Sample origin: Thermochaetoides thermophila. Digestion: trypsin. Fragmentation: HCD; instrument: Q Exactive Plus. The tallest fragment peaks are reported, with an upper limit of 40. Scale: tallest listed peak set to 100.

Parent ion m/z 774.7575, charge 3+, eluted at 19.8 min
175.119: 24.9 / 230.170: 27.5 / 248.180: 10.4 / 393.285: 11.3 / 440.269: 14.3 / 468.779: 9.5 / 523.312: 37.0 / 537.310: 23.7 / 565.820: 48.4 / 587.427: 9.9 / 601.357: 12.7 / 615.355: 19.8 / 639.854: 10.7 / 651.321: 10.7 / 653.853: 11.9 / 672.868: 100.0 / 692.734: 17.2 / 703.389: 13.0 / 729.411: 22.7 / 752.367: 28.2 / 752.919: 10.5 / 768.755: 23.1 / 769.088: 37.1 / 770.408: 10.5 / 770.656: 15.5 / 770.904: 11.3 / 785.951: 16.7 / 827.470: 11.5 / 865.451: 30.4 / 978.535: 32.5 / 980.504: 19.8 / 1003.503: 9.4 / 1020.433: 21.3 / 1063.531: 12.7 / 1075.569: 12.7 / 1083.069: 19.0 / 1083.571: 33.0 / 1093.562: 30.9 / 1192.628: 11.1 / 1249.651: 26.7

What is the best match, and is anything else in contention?
* (tmt)-K(tmt)YEGHGVDILTFNQSR	99%

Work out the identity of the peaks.
175.119  y1
230.170  cleaved tag
440.269  b3++
468.779  b4++
537.310  b5++
565.820  b6++
587.427  b1
615.355  b7++
651.321  y5
672.868  b8++
729.411  b9++
752.367  y6
768.755  p-H2O+++
769.088  p-NH3+++
785.951  b10++
827.470  b11-H2O++
865.451  y7
978.535  y8
1093.562  y9
1192.628  y10
1249.651  y11

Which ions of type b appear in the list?
b1, b3, b4, b5, b6, b7, b8, b9 and b10.

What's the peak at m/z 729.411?
The peak at m/z 729.411 comes from b9++, that is, the first 9 residues (KYEGHGVDI), charge 2+.

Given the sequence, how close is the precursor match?
The deviation from the calculated m/z of 774.7584 is -1.2 ppm.